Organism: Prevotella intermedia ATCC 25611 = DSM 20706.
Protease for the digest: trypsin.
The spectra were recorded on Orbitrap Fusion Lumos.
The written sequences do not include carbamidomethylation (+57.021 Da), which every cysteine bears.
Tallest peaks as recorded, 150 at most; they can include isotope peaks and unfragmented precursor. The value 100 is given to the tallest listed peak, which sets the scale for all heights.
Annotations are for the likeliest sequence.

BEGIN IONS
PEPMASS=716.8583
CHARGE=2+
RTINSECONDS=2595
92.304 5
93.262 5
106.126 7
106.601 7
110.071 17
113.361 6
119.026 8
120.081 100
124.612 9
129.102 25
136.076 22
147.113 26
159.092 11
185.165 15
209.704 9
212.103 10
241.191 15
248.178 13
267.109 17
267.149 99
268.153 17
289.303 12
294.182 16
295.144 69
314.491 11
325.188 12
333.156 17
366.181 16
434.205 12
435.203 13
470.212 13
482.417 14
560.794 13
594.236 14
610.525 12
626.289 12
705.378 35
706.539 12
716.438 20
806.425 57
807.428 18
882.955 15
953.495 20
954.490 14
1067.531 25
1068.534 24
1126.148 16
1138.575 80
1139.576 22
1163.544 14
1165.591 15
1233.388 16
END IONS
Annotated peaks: imm F = 120.08 | a2 = 267.15 | y11 = 1138.58 | b2 = 295.14 | y8 = 806.43 | y7 = 705.38 | y1 = 147.11 | y1-18 = 129.10 | y10 = 1067.53 | y10 M+1 = 1068.53 | y11 M+1 = 1139.58 | y9 = 953.50 | y8 M+1 = 807.43 | a2 M+1 = 268.15 | FAN internal = 333.16 | b3 = 366.18 | y9 M+1 = 954.49 | ANFT internal = 434.21
Ranking:
1. FFANFTGDSSVLK - 0.99
Precursor error: -1.0 ppm; Share of listed intensity explained: 61%; Backbone bonds with an ion: 6 of 12; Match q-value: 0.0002; Measured neutral mass: 1431.702 Da